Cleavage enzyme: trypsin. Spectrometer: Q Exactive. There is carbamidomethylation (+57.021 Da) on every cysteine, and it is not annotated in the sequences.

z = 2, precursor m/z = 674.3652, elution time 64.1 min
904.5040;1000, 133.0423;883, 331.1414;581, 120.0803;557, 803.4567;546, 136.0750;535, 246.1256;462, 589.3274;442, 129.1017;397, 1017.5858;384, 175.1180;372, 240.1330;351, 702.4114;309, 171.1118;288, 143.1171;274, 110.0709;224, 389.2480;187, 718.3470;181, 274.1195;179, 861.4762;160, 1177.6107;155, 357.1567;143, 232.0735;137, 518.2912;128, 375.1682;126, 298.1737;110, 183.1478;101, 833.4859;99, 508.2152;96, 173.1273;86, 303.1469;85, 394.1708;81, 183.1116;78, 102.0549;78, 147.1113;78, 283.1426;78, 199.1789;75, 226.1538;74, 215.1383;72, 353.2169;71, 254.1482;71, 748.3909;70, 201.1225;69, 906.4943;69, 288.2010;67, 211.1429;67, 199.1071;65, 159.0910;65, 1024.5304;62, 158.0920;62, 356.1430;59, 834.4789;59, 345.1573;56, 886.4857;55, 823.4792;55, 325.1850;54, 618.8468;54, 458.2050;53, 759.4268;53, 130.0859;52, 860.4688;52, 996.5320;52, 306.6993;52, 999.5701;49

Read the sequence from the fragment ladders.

The precursor sits at m/z 674.3652 with charge 2+, so the neutral mass is 1346.716 Da.

y series read C-terminus first; origin at water plus a proton (19.018):
y1 175.1180: +156.1002 = R
y2 288.2010: +113.0830 = L/I
y3 389.2480: +101.0470 = T
y4 518.2912: +129.0432 = E
y5 589.3274: +71.0362 = A
y6 702.4114: +113.0840 = L/I
y7 803.4567: +101.0453 = T
y8 904.5040: +101.0473 = T
y9 1017.5858: +113.0818 = L/I
y10 1177.6107: +160.0249 = C(+57.02)
Subtracting the last y ion from MH+: 170.11 = possibly A + V, or G + L/I

Reading from the N-terminal end, the b series starts at a proton (1.007):
b2 171.1118: +170.1045 = possibly A + V, or G + L/I
b3 331.1414: +160.0296 = C(+57.02)

That gives [170.1045 Da]CLTTLAETLR; these steps do not settle the rest. Mass does not tell L from I, so L stands for either.

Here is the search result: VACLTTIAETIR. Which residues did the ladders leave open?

VA accounts for the 170.1045 gap (calc. 170.106).
The whole peptide comes to 1346.723 Da, against 1346.716 measured.

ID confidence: near certain, 99%
Peak assignments: imm. E 102.0549, imm. C(cam) 133.0423, a2 143.1171, y1-NH3 158.0920, b2 171.1118, y1 175.1180, internal LT 215.1383, internal AC 232.0735, internal CL-CO 246.1256, internal CL 274.1195, y2 288.2010, a3 303.1469, b3 331.1414, internal ACL 345.1573, internal CLT-H2O 357.1567, internal CLT 375.1682, y3 389.2480, y4 518.2912, y5 589.3274, y6 702.4114, y7 803.4567, y8-H2O 886.4857, y8 904.5040, y9-H2O 999.5701, y9 1017.5858, y10 1177.6107